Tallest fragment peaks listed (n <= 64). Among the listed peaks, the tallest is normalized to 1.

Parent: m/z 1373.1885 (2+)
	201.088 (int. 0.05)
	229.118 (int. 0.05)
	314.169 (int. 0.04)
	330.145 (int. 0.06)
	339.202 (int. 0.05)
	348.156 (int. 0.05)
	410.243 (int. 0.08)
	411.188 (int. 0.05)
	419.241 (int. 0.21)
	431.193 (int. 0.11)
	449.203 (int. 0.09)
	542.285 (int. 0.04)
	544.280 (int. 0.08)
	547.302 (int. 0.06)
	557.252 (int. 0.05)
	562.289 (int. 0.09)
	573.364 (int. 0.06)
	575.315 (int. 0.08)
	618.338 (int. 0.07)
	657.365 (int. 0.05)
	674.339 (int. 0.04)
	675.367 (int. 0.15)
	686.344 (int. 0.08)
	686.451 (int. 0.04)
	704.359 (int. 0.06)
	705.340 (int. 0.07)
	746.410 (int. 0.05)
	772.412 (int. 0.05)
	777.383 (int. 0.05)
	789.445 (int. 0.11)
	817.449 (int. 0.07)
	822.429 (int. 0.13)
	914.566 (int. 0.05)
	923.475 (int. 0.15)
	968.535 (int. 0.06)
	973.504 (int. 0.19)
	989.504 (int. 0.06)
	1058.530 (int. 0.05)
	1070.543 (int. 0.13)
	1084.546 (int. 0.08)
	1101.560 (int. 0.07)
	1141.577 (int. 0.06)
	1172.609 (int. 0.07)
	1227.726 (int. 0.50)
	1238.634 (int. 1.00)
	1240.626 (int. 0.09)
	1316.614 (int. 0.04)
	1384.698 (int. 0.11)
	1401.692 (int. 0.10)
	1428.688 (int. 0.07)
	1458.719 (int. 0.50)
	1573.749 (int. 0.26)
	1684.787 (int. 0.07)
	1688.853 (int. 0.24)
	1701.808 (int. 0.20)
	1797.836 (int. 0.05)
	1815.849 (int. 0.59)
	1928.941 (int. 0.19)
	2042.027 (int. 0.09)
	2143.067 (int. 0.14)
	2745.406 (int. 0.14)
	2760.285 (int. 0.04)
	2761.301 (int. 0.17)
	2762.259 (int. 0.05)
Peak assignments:
330.145 PSY-H2O internal
348.156 PSY internal
419.241 y3
449.203 PSYT internal
547.302 y4
562.289 PSYTL internal
618.338 y5
704.359 b7
817.449 b8
822.429 y7
923.475 y8
1070.543 y9
1141.577 y10
1238.634 y11
1401.692 y12
1458.719 y13
1573.749 y14
1684.787 y15-NH3
1701.808 y15
1797.836 y16-H2O
1815.849 y16
1928.941 y17
2042.027 y18
2143.067 y19
Rank 1: IAAPSYTLLNQDGYPAFTGFAQPFR (99%)
Modified residues: none | Elemental formula: C129H185N31O36 | Calculated monoisotopic mass: 2744.3599 Da | Error: +0.9 ppm | Cleavages seen: 16 of 24 | Precursor neutral mass: 2744.362 Da

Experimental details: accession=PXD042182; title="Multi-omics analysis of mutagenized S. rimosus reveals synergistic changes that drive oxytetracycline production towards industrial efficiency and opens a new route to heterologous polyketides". Taxonomy: Streptomyces rimosus subsp. rimosus. Sample details: material: cells. The protein sample was treated with trypsin for digestion. Spectra were acquired on Q Exactive HF. Note that fragments of known charge are reported as if singly charged.